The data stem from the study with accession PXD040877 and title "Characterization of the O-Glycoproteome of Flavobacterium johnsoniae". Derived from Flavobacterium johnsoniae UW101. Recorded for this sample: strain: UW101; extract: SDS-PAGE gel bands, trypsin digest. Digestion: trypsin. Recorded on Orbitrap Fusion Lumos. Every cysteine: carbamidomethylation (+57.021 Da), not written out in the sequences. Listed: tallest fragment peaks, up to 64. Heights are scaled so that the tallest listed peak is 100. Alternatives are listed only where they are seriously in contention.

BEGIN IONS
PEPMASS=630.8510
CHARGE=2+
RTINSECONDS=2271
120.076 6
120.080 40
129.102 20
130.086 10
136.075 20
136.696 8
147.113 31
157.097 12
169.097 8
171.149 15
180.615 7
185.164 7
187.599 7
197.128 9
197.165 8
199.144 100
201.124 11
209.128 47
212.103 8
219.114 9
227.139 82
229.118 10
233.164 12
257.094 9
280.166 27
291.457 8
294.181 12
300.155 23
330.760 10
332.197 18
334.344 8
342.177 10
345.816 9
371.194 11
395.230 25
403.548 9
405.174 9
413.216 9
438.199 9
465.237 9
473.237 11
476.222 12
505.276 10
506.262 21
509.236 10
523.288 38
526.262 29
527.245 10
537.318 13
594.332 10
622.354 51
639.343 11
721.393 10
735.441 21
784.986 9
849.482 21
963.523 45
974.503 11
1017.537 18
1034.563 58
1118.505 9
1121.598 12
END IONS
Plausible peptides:
1. [+26.0157]-ISANNIVQTFK [favoured, 80%]
2. anything else [outside chance, 20%]
Observed mass: 1259.687 Da
Peaks accounted for:
120.080  imm F
129.102  y1-H2O
130.086  y1-NH3
147.113  y1
199.144  a2
209.128  b2-H2O
227.139  b2
280.166  b3-H2O
294.181  y2
342.177  int NNI
395.230  y3
413.216  int ANNI
505.276  y4-H2O
506.262  y4-NH3
509.236  b5-NH3
523.288  y4
526.262  b5
622.354  y5
639.343  b6
721.393  b7-NH3
735.441  y6
849.482  y7
963.523  y8
1017.537  y9-NH3
1034.563  y9
1121.598  y10